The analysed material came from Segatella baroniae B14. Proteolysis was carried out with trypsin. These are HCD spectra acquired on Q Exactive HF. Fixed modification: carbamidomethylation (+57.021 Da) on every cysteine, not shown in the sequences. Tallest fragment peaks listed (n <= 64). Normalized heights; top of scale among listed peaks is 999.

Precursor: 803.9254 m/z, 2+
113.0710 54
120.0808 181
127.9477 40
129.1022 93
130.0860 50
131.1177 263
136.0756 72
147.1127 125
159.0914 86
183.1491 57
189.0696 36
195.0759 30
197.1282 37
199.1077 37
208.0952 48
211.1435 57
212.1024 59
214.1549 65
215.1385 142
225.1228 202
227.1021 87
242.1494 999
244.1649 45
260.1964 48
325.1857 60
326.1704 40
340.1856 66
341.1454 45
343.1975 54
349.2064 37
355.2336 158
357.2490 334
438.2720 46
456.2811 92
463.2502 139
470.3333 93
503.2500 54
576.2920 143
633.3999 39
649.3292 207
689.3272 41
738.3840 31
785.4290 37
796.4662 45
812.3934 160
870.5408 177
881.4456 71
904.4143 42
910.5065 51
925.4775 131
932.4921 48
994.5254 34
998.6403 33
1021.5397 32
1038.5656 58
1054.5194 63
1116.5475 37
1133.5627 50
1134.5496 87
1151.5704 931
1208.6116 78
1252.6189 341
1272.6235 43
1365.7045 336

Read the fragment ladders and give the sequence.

With m/z 803.9254 and charge 2+, the precursor has a neutral mass of 1605.836 Da.

Series: y; read from: C-terminus; start: water plus a proton (19.018):
y1 147.1127: +128.0949 = K
y3 349.2064: +202.0937 = a mass that would fit A + M, or T + T
y4 463.2502: +114.0438 = N
y5 649.3292: +186.0790 = W
y6 812.3934: +163.0642 = Y
y7 925.4775: +113.0841 = L/I
y8 1054.5194: +129.0419 = E
y9 1151.5704: +97.0510 = P
y10 1252.6189: +101.0485 = T
y11 1365.7045: +113.0856 = L/I
Interval from the last y ion to the full peptide (MH+): 241.14 = a mass that would fit L/I + Q

b series, N-terminal end first, starting from the mass of a proton (1.007):
b2 242.1494: +241.1421 = a mass that would fit L/I + Q
b3 355.2336: +113.0842 = L/I
b4 456.2811: +101.0475 = T

Combined: (241.1421 Da)LTPELYWN(202.0937 Da)K. These steps give only the mass of each gap. Mass does not tell L from I, so L stands for either.

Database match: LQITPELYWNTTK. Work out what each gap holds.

- LQ: calculated 241.143, observed 241.1421
- TT: calculated 202.095, observed 202.0937
Calculated mass 1605.840 Da; observed 1605.836 Da.

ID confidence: 0.99
Interpreted peaks: 147.1127 (y(1) +K) | 349.2064 (y(3) +TT) | 463.2502 (y(4) +N) | 649.3292 (y(5) +W) | 812.3934 (y(6) +Y) | 925.4775 (y(7) +L) | 1054.5194 (y(8) +E) | 1151.5704 (y(9) +P) | 576.2920 (y(9)++) | 1252.6189 (y(10) +T) | 1365.7045 (y(11) +I) | 242.1494 (b(2) +LQ) | 355.2336 (b(3) +I) | 456.2811 (b(4) +T) | 129.1022 (y(1)-H2O) | 130.0860 (y(1)-NH3) | 1133.5627 (y(9)-H2O) | 1134.5496 (y(9)-NH3) | 738.3840 (y(12)-H2O++) | 225.1228 (b(2)-NH3) | 438.2720 (b(4)-H2O) | 214.1549 (a(2)) | 197.1282 (internal IT-H2O) | 199.1077 (internal TP) | 215.1385 (internal IT) | 227.1021 (internal PE) | 325.1857 (internal QIT-H2O) | 340.1856 (internal PEL) | 343.1975 (internal QIT) | 503.2500 (internal PELY) | 689.3272 (internal PELYW) | 136.0756 (imm. Y) | 159.0914 (imm. W)
Likely co-fragmented peptide: GMFSM(ox)QNYYLPLK [z=2] - 189.0696 (b(2)) | 260.1964 (y(2)) | 357.2490 (y(3)) | 470.3333 (y(4)) | 633.3999 (y(5)) | 910.5065 (y(7)) | 1038.5656 (y(8)) | 1272.6235 (y(10))